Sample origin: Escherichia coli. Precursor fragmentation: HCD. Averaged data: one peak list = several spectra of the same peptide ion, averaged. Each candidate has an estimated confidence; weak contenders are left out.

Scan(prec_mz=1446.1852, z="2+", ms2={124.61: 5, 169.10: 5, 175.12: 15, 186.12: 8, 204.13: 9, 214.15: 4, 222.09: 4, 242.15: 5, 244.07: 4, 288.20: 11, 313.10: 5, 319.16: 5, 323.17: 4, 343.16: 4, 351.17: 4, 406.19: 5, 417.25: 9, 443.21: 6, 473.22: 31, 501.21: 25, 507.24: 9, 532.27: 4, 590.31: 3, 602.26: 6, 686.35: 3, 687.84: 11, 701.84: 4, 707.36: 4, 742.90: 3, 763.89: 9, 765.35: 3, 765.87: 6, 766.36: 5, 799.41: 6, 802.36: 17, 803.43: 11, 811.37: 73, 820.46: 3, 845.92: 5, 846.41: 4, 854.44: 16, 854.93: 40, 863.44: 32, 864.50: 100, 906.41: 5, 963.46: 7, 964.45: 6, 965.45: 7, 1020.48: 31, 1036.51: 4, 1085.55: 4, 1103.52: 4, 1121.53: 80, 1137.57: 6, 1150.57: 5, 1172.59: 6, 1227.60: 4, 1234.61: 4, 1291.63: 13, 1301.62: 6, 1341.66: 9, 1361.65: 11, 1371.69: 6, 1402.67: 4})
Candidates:
1. EIIHQQM[Oxidation]GGLRSCMGLTGC[Carbamidomethyl]GTIDELR 50%
2. EIIHQQMGGLRSCM[Oxidation]GLTGC[Carbamidomethyl]GTIDELR 35%
Assigned peaks for the leading candidate: {"175.12": "y1", "288.20": "y2", "417.25": "y3", "532.27": "y4", "803.43": "y7", "963.46": "y8", "964.45": "y8 iso1", "965.45": "y8 iso2", "1020.48": "y9", "1103.52": "y10-H2O", "1121.53": "y10", "1234.61": "y11", "1291.63": "y12"}